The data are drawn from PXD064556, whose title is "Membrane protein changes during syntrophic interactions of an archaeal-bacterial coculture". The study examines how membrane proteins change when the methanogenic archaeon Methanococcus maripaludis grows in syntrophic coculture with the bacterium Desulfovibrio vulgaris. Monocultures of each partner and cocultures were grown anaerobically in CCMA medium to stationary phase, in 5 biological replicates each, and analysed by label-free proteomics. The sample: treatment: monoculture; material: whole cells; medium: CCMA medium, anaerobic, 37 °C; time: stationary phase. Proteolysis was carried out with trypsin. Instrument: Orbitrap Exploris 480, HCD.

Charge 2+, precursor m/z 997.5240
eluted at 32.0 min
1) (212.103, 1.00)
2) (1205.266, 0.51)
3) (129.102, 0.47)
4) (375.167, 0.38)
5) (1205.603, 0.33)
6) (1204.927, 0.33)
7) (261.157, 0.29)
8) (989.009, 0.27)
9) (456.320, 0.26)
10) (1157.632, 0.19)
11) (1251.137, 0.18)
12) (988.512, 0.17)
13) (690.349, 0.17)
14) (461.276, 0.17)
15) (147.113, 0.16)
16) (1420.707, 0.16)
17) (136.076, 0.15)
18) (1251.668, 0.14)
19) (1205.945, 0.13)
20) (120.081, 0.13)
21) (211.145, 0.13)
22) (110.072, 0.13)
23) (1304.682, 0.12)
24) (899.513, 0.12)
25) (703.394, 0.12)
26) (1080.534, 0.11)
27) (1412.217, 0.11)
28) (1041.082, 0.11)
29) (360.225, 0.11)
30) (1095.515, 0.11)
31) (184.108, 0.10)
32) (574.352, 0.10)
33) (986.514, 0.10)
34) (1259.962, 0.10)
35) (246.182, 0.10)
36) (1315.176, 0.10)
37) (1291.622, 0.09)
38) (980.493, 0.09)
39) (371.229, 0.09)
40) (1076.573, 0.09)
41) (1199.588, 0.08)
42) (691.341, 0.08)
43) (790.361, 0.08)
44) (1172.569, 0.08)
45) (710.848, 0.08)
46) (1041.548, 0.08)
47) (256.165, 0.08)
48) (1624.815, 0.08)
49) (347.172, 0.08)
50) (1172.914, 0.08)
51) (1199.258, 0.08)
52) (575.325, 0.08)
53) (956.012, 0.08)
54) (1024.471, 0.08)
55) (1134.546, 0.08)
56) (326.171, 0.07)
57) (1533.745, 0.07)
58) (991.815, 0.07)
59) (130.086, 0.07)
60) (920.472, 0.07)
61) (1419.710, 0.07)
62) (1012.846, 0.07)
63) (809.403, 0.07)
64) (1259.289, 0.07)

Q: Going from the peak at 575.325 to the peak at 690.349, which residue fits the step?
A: For a gap of 115.024, the match is aspartate (D), with residue mass 115.027.

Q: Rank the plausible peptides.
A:
* KIEGFDFGNSPVELTVNK | 99%

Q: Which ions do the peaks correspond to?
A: 120.081 is Imm-F, 129.102 is y1-H2O, 130.086 is y1-NH3, 147.113 is y1, 261.157 is y2, 326.171 is internal PVE, 360.225 is y3, 371.229 is b3, 461.276 is y4, 574.352 is y5, 575.325 is b5, 690.349 is b6, 703.394 is y6, 710.848 is b13++, 809.403 is b15-NH3++, 899.513 is y8, 988.512 is prec-H2O++, 989.009 is prec-NH3++, 1095.515 is b10, 1157.632 is y11, 1291.622 is b12, 1304.682 is y12, 1419.710 is y13, 1533.745 is b14

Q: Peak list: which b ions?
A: b3, b5, b6, b10, b12, b13 and b14.

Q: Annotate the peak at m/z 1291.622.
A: The peak at m/z 1291.622 is b12: the first 12 residues (KIEGFDFGNSPV), charge 1+.

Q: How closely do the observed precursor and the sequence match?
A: Theoretical m/z = 997.5151, thus error = +8.9 ppm.